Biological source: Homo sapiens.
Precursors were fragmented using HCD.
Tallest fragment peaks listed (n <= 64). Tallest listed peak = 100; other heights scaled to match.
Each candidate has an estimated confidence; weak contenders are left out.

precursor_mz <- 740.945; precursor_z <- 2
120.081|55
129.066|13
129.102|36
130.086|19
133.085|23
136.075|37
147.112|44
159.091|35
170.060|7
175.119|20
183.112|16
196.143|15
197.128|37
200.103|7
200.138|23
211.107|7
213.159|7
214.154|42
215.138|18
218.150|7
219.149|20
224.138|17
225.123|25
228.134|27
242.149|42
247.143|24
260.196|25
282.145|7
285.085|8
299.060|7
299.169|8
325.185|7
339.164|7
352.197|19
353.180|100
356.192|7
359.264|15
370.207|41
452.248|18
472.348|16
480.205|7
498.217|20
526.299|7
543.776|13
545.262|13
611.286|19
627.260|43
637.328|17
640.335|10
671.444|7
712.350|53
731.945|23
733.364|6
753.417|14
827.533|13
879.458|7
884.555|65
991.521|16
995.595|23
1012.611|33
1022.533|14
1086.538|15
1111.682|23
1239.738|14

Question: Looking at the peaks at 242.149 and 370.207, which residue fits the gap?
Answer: The gap equals 128.058 and corresponds to glutamine (Q), which has a residue mass of 128.059.

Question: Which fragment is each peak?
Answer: y1 +K (147.112); y2 +I (260.196); y3 +V (359.264); y4 +L (472.348); y6 +AQ (671.444); y8 +GV (827.533); y9 +G (884.555); y10 +Q (1012.611); y11 +V (1111.682); y12 +Q (1239.738); b2 +QL (242.149); b3 +Q (370.207); y1-H2O (129.102); y1-NH3 (130.086); b2-H2O (224.138); b2-NH3 (225.123); b3-H2O (352.197); b3-NH3 (353.180); b4-NH3 (452.248); b6-NH3 (637.328); b10-H2O (991.521); a2 (214.154); precursor-H2O(2+) (731.945); int(AQ) (200.103); int(QV-CO) (200.138); int(LV) (213.159); int(QV) (228.134); int(VAQ) (299.169); int(QVQ) (356.192)

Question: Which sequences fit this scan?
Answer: QLQVQGGVAQLVIK
Probability correct: 99%
Other contenders: none in contention

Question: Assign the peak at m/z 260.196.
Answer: The annotation at m/z 260.196 is y2, which stands for the last 2 residues (IK), charge 1+.

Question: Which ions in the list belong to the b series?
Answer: b2 and b3.